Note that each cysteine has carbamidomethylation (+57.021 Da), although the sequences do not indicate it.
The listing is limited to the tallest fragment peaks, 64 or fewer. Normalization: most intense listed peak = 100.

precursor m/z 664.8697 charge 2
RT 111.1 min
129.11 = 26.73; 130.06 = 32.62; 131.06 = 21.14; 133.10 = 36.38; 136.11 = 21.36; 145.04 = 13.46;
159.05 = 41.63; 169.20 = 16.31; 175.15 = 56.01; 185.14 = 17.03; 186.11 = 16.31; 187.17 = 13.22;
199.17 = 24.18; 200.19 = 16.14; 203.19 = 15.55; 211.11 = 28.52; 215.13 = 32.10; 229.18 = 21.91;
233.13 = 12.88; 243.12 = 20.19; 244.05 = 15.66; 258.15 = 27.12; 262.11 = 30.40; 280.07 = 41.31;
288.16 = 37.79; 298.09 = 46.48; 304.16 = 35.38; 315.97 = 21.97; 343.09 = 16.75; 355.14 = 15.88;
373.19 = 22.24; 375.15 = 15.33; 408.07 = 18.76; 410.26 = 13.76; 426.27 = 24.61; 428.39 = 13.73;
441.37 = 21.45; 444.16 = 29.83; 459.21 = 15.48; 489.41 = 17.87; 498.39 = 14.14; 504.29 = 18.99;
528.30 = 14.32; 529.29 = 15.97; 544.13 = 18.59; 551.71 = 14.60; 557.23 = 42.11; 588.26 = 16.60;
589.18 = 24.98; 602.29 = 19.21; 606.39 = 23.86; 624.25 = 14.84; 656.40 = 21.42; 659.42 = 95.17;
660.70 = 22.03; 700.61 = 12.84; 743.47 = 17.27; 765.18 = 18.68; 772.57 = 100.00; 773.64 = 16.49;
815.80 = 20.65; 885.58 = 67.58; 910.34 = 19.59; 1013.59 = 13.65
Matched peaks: y1 at 175.15, y2 at 304.16, y4 at 557.23, y8 at 1013.59, b2 at 229.18, b3 at 315.97, b6 at 659.42, b7 at 772.57, b2-H2O at 211.11, b3-H2O at 298.09, a3 at 288.16, b7 isotope at 773.64
First choice: DLSFVPLRPER
Chance of being right: 0.80
Alternatives: MAIQTRPERAR [0.10]
Neutral mass: 1327.725 Da

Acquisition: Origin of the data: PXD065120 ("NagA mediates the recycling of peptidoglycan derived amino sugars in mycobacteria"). Origin (species): Mycolicibacterium smegmatis. Sample details: material: whole cells; medium: Middlebrook 7H9; time: mid-exponential phase (OD600 0.8); genotype: wild type. Proteins were proteolysed with trypsin. These spectra were measured on Orbitrap Fusion. MS2 resolution: low (0.5 m/z tolerance).